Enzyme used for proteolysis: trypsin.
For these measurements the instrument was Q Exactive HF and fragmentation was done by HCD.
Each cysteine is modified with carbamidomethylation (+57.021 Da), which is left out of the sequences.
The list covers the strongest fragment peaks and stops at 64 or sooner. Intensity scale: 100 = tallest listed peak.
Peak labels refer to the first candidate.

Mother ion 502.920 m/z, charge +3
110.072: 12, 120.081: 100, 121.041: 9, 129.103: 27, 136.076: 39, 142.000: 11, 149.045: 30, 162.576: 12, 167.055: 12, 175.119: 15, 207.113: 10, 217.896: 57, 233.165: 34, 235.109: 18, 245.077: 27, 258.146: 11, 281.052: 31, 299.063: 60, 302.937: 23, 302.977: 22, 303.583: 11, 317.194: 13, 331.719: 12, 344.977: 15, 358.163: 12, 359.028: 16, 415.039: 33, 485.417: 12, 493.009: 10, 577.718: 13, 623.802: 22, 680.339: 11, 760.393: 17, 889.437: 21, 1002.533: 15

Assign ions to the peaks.
imm F 120.081 | y1 175.119 | a2 233.165 | y3 317.194 | internal-LDE 358.163 | y11 2+ 623.802 | y12 2+ 680.339 | y7 760.393 | y8 889.437 | y9 1002.533

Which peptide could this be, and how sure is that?
1. FLDELEDEAKAAR - high

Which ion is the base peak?
The peak at m/z 120.081 belongs to imm F, i.e. the immonium ion of phenylalanine.